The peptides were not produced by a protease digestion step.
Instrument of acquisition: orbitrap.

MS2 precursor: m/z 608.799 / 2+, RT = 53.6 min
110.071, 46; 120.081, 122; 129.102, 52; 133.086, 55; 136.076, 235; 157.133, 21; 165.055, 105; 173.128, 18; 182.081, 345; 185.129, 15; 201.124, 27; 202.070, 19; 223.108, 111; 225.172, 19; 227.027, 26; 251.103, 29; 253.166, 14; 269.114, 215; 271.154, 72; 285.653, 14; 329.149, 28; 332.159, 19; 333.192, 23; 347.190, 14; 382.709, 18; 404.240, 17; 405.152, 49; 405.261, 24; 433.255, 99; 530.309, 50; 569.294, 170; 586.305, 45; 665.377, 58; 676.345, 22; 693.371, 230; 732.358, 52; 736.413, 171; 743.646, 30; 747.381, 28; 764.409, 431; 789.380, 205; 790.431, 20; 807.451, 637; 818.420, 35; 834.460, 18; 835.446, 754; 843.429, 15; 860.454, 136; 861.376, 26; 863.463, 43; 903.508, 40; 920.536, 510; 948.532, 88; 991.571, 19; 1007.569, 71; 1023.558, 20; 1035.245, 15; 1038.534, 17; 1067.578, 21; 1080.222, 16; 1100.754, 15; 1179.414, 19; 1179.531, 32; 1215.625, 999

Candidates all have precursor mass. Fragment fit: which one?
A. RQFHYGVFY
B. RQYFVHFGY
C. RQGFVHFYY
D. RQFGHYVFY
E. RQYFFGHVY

A
b and y ions that find a matching peak: 5 for A, 1 for B, 1 for C, 3 for D and 1 for E.

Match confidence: almost certain
Fragment matches:
y1 182.081
imm(Y) 136.076
b6 789.380
b4 569.294
imm(F) 120.081
b5 732.358
imm(H) 110.071
y2 329.149
a3 404.240
Further peaks fit a co-eluting peptide: RIYPYAAISY (2+), giving y2 269.114, b3 433.255, b4 530.309, b5 693.371, b6 764.409, b7 835.446, b8 948.532